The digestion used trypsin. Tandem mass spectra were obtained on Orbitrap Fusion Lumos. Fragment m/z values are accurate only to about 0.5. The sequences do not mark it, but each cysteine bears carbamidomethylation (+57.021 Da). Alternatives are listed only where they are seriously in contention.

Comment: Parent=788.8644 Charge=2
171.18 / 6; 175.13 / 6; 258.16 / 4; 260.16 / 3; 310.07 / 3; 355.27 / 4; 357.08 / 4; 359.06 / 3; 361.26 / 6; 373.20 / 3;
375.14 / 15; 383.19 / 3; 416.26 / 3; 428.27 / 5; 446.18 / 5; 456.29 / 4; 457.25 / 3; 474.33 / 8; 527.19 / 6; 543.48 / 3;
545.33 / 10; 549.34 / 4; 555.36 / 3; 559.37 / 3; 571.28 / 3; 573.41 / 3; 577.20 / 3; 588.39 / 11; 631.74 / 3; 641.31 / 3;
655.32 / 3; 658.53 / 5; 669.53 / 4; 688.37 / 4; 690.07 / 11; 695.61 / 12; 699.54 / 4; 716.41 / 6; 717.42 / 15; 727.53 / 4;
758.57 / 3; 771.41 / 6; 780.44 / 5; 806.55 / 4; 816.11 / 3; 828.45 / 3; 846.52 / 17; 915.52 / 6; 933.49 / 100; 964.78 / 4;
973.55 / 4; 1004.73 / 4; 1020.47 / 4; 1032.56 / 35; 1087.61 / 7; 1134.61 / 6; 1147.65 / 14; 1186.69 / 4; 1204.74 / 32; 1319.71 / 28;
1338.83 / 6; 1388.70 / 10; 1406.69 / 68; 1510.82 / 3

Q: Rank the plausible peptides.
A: AVSDGDVSEENLWR - firm, 99%

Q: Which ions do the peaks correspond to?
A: 171.18: b2 | 175.13: y1 | 258.16: b3 | 355.27: b4-H2O | 361.26: y2 | 373.20: b4 | 456.29: y3-H2O | 474.33: y3 | 527.19: b6-H2O | 545.33: b6 | 571.28: y4-NH3 | 588.39: y4 | 717.42: y5 | 828.45: y6-H2O | 846.52: y6 | 915.52: y7-H2O | 933.49: y7 | 1032.56: y8 | 1147.65: y9 | 1186.69: y10-H2O | 1204.74: y10 | 1319.71: y11 | 1388.70: y12-H2O | 1406.69: y12

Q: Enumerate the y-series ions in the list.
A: y1, y2, y3, y4, y5, y6, y7, y8, y9, y10, y11 and y12.